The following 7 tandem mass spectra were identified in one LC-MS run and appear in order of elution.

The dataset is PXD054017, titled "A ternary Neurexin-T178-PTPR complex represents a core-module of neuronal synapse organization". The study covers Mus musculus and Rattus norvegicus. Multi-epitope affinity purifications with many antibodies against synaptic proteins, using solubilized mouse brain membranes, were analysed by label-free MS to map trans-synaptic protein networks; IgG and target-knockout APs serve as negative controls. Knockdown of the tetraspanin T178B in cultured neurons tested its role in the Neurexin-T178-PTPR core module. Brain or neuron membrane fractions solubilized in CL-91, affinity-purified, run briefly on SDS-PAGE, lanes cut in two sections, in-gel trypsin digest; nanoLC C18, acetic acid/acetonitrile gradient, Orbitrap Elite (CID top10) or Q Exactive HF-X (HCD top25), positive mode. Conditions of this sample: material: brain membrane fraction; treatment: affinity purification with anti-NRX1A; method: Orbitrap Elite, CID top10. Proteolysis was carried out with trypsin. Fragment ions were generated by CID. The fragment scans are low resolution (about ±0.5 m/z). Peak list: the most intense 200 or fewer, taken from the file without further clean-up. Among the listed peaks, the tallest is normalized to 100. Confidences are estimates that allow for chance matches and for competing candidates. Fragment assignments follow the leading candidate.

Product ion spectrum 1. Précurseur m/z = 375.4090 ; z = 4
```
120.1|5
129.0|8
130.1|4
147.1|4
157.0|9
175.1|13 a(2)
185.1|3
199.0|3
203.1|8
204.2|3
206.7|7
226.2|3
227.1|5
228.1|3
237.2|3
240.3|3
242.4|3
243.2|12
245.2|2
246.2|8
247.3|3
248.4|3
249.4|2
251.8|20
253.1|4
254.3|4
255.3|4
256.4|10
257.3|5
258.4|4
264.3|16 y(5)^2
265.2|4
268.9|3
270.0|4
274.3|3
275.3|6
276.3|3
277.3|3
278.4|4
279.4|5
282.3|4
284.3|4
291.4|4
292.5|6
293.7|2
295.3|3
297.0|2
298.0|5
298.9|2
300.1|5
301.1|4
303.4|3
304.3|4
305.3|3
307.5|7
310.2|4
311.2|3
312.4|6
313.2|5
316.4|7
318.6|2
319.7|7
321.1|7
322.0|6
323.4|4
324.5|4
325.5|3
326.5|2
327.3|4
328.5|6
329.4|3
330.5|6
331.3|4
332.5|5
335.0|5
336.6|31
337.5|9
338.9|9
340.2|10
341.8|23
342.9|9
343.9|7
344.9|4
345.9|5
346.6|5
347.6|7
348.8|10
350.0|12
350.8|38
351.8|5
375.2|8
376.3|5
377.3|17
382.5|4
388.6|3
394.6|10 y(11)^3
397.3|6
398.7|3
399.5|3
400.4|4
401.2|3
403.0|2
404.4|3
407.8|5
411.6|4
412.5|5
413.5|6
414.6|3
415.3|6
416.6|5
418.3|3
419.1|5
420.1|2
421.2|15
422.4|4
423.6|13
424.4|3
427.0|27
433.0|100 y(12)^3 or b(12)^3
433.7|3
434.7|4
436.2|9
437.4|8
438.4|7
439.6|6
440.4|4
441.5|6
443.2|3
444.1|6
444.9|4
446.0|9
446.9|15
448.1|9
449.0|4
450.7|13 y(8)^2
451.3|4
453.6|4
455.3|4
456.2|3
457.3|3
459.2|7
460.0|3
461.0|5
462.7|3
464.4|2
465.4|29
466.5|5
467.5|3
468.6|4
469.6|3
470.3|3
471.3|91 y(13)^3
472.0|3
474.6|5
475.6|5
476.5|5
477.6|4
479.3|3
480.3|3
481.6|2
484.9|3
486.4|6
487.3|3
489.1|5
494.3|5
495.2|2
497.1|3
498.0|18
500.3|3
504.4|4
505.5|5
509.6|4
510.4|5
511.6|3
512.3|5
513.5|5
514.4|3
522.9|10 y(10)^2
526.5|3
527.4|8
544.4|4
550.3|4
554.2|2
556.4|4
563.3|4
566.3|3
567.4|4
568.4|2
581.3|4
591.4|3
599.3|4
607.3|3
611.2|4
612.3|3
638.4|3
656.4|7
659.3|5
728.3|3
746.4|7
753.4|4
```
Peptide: SDDHGSFPEDHAGK [secure, 99%]

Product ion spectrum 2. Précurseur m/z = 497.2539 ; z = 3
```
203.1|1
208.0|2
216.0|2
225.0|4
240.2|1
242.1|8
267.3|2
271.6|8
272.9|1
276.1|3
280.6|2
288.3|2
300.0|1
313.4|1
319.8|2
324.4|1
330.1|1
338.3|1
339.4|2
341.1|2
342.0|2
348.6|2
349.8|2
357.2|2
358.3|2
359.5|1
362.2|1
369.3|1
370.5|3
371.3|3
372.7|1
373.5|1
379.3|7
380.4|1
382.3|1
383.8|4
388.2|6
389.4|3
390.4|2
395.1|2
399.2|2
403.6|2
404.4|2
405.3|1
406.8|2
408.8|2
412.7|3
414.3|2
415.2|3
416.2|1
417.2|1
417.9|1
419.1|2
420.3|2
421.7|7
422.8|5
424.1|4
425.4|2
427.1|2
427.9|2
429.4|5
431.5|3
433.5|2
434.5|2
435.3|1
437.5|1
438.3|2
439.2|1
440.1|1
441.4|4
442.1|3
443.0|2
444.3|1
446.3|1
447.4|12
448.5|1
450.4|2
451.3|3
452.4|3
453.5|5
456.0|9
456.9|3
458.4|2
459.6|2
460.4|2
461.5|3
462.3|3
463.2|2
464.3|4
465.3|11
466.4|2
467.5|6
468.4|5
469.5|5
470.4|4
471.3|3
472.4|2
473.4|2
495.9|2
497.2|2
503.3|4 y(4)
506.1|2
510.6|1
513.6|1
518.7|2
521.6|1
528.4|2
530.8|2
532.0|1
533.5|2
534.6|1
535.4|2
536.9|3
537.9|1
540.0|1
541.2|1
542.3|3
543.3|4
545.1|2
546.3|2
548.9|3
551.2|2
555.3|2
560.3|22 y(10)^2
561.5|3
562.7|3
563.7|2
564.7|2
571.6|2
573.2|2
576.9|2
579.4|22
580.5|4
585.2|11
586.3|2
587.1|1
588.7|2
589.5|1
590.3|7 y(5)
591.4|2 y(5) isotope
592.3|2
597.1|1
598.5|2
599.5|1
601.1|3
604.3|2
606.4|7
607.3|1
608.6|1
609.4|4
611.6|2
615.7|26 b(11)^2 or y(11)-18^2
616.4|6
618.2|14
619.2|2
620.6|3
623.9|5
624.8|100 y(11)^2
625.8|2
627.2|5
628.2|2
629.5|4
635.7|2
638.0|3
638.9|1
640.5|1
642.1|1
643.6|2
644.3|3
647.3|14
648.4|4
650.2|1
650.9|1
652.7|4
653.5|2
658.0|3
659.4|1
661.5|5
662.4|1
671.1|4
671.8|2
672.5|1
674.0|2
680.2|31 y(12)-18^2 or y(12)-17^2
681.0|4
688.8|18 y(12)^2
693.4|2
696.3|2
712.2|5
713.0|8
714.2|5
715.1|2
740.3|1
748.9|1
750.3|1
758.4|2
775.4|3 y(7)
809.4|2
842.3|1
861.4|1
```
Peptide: LQEESQNASDKLK [secure, 99%]

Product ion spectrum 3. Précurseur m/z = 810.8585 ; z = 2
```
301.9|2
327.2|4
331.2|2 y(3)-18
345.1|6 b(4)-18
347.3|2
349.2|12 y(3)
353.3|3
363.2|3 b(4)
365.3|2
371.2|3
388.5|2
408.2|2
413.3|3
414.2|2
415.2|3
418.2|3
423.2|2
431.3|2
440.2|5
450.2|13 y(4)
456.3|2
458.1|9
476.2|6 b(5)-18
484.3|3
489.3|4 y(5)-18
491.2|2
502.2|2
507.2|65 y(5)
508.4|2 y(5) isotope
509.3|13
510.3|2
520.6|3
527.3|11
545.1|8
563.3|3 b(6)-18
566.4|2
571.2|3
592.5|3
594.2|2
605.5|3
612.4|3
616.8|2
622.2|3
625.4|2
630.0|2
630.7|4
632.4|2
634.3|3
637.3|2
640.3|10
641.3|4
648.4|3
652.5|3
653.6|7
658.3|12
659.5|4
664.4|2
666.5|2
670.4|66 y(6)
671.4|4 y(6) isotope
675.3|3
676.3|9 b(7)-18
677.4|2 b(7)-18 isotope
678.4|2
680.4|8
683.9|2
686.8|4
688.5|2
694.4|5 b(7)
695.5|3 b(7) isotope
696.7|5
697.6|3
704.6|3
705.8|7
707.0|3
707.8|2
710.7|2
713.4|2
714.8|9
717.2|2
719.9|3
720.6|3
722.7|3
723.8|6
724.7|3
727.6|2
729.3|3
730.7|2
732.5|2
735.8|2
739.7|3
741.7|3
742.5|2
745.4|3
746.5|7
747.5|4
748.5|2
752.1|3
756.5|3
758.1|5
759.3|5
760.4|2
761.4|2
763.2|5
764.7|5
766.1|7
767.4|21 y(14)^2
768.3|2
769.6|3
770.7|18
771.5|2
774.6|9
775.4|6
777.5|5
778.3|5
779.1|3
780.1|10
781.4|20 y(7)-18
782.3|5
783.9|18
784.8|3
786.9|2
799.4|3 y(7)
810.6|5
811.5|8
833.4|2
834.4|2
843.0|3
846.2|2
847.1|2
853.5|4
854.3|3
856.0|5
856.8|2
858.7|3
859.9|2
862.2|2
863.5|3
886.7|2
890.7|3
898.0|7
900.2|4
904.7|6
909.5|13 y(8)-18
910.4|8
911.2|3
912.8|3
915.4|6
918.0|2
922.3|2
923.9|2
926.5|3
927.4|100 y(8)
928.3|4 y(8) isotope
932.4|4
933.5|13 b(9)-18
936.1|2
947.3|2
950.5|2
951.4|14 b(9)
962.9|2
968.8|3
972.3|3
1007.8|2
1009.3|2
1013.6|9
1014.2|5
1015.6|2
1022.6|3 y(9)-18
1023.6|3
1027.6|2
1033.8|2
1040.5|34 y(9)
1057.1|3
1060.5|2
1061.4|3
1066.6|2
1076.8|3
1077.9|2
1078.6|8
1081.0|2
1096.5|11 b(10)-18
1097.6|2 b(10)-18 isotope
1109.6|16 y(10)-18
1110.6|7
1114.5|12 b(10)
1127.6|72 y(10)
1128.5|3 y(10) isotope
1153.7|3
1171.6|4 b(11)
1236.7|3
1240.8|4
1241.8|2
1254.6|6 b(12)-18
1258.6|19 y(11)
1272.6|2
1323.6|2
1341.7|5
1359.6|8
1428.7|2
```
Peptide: SSSTMSLQEYGTSSR [secure, 99%]

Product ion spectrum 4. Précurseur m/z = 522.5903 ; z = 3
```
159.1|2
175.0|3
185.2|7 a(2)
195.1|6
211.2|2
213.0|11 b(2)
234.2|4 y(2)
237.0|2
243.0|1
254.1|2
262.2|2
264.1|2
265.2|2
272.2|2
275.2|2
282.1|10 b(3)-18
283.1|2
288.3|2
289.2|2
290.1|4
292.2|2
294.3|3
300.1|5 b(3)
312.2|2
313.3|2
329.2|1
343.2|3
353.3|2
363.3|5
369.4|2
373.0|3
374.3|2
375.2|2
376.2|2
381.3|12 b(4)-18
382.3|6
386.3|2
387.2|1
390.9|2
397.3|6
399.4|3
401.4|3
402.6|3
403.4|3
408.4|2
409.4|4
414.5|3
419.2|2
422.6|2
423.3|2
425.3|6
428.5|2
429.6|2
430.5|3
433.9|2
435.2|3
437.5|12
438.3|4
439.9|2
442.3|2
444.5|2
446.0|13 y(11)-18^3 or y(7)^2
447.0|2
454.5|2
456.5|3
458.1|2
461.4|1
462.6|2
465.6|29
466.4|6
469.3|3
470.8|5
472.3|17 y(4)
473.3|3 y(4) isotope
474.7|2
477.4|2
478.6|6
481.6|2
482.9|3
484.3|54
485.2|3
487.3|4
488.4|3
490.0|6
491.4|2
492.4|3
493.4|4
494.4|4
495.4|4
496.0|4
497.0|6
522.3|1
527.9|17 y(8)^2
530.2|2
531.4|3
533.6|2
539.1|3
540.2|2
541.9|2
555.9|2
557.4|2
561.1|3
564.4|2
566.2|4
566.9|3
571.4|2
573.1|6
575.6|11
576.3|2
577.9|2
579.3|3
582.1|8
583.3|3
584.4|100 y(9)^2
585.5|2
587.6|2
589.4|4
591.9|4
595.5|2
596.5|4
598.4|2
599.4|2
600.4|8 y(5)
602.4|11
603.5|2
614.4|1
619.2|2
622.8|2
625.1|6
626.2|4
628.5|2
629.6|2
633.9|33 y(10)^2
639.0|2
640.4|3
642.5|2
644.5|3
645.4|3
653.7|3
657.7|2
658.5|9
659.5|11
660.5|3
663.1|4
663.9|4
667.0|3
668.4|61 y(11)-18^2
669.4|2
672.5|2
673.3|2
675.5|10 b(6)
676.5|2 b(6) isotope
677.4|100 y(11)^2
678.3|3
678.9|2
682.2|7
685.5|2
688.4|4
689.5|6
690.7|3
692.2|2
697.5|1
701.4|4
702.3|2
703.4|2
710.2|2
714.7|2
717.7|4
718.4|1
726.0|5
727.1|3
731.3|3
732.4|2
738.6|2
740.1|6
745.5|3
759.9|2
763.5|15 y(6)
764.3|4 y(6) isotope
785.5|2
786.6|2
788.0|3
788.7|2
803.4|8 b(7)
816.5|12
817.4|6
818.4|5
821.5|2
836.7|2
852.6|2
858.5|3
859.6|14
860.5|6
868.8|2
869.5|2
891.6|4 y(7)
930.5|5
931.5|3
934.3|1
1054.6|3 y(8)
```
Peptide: DPSVLYQYQTHSK [secure, 99%]

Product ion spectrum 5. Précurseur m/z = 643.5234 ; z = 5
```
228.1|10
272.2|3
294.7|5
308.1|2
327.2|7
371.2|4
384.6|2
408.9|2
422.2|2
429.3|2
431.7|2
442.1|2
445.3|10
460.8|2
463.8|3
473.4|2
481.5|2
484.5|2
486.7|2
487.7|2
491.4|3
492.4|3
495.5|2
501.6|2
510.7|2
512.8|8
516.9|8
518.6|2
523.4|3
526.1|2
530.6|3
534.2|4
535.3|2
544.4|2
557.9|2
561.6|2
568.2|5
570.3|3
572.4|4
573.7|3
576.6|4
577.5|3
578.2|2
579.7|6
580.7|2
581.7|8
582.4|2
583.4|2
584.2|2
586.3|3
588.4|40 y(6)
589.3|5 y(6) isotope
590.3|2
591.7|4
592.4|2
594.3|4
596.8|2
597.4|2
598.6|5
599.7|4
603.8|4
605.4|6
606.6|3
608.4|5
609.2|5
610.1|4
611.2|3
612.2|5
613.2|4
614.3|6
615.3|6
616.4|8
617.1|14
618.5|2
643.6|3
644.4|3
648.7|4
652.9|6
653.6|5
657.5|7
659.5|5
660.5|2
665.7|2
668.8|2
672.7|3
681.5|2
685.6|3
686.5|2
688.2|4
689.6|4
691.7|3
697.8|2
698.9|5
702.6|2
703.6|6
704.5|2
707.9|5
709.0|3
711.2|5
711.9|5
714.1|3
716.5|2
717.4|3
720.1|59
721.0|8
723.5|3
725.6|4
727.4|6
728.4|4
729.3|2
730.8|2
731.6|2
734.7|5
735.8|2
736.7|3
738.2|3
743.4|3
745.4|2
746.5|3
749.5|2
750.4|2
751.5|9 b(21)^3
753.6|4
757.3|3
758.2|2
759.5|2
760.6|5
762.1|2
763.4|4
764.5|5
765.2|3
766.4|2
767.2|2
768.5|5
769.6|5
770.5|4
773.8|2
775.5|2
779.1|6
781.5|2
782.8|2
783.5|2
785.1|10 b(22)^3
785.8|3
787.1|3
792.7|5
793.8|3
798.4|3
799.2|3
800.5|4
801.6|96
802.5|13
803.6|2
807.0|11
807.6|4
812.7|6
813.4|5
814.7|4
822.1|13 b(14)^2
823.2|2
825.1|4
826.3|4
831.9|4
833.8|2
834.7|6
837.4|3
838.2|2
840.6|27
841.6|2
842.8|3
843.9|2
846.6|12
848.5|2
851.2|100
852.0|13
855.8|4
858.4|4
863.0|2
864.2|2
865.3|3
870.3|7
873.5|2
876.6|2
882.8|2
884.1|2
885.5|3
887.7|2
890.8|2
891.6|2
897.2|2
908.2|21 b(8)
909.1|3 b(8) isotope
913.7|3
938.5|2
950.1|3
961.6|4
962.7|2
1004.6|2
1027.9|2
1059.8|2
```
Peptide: KAAVSHWQQQSYLDSGIHSGATTTAPSLSGK [secure, 99%]

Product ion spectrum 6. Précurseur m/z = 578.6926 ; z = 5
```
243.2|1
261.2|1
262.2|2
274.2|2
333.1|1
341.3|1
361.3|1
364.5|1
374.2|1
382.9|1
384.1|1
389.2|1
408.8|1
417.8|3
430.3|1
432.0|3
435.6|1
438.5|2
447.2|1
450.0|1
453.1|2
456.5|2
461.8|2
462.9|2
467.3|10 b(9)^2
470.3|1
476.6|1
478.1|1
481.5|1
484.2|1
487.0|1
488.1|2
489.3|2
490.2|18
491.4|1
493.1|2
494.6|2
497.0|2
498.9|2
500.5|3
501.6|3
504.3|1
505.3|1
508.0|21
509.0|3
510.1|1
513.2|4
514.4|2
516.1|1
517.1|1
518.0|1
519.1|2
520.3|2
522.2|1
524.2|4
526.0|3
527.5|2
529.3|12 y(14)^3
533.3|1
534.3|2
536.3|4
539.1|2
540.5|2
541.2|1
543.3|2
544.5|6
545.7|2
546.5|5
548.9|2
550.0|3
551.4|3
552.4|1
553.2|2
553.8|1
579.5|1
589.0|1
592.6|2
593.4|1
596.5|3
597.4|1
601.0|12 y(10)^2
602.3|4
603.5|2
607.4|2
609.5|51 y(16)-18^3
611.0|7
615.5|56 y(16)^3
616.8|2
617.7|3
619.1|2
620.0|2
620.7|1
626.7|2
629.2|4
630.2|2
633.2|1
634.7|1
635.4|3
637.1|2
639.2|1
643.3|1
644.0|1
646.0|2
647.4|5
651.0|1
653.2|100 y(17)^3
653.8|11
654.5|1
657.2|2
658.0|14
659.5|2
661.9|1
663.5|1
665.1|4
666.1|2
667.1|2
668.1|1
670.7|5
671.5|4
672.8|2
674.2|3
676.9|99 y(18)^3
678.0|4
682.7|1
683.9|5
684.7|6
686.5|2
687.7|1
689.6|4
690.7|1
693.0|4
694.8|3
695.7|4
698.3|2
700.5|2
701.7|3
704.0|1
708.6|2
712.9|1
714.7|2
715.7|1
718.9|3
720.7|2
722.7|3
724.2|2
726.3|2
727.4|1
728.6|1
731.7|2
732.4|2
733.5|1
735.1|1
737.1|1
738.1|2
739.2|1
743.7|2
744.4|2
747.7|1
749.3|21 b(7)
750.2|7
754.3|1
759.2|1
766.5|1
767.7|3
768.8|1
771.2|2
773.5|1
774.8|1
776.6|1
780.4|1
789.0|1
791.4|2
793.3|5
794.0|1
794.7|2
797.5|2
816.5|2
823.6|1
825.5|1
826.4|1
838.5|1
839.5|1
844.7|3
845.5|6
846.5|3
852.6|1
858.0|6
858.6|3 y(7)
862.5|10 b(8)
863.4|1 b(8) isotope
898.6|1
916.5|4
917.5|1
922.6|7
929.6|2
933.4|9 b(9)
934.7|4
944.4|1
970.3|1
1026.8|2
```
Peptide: FNVGTDDIAIEESNAIINDGKYHVVR [secure, 99%]

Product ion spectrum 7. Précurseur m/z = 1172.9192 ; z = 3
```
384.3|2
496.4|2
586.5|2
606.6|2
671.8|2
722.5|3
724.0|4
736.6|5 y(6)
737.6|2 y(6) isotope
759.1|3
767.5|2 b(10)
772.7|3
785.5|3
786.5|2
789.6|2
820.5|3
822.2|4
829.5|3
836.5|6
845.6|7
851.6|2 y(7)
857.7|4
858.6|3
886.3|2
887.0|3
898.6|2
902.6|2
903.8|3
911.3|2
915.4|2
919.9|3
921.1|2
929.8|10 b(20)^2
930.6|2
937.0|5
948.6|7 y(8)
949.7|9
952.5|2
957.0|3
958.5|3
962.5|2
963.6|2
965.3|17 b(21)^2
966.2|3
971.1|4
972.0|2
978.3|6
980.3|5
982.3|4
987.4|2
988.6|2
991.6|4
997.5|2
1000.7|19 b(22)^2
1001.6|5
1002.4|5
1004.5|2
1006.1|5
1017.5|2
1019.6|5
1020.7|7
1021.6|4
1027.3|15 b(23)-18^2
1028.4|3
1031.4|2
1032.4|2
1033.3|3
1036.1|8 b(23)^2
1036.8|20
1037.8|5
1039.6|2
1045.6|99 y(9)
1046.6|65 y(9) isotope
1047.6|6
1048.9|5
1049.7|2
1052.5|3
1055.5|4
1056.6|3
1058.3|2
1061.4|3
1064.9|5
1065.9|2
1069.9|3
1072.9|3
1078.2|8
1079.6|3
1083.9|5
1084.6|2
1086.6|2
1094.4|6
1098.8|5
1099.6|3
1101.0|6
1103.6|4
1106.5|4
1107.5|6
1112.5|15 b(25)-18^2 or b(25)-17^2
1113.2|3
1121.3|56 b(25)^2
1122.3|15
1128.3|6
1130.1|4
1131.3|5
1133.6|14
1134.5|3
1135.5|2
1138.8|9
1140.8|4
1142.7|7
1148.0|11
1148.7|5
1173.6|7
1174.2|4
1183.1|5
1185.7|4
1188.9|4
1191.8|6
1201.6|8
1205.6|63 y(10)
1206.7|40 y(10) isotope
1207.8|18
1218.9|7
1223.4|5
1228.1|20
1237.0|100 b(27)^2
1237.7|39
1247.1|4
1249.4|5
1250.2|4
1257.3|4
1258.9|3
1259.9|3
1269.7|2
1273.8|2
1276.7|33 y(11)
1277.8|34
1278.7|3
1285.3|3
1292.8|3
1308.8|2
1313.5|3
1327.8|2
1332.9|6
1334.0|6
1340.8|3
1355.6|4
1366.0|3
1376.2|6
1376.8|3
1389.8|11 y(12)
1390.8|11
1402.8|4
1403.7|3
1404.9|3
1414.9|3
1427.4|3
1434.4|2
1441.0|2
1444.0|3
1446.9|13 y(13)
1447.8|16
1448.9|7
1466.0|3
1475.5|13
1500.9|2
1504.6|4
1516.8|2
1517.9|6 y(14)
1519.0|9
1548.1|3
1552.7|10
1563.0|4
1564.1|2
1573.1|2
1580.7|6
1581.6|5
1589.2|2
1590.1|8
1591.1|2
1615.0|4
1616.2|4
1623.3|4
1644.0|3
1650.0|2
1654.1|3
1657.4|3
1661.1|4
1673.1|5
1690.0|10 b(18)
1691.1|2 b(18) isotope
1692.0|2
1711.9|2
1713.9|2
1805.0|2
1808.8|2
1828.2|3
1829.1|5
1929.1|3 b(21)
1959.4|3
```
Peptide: GASAAGPGPTPRPPPC[+57.0215]AFPAAAAGLAC[+57.0215]PPDYSLVVR [probable, 90%]